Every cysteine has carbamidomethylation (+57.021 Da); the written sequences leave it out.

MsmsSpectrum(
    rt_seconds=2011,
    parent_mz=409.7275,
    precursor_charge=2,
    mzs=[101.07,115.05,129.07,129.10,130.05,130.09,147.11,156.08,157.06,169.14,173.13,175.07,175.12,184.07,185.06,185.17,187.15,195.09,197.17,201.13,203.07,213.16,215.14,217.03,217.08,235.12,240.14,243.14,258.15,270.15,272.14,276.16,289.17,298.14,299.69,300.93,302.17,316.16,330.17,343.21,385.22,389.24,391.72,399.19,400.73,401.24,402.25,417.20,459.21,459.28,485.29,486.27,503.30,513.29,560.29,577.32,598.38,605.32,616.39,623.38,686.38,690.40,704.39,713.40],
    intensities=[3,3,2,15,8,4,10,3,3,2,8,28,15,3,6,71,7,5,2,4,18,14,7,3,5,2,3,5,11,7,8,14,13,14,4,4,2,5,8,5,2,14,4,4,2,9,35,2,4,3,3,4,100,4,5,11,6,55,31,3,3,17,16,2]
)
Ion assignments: [(175.12, "y1"), (289.17, "y2"), (402.25, "y3"), (503.30, "y4"), (616.39, "y5"), (203.07, "b2"), (316.16, "b3"), (417.20, "b4"), (272.14, "y2-NH3"), (385.22, "y3-NH3"), (485.29, "y4-H2O"), (486.27, "y4-NH3"), (598.38, "y5-H2O"), (299.69, "y5-H2O++"), (343.21, "y6-H2O++"), (185.06, "b2-H2O"), (298.14, "b3-H2O"), (399.19, "b4-H2O"), (175.07, "a2"), (173.13, "int SL-CO"), (187.15, "int LT-CO"), (201.13, "int SL"), (215.14, "int LT"), (302.17, "int SLT")]
Candidate sequences:
1. DSLTLNR, 99%
Calculated mass: 817.4294 Da
Mass error: +13.5 ppm
Cleavages seen: 5 of 6
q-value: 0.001
Precursor neutral mass: 817.440 Da
Order not shown by the fragments: D1-S2

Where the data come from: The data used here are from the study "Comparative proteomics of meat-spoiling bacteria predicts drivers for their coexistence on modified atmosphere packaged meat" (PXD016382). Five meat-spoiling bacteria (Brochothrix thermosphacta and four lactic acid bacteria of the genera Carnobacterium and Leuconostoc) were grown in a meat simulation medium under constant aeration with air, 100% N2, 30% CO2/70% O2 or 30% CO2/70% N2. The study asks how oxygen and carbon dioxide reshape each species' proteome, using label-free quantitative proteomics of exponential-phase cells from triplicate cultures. The sample: material: bacterial cells; medium: meat simulation medium; time: exponential growth phase. Digest: trypsin. Peptides were fragmented with HCD and the spectra were recorded on Q Exactive HF-X.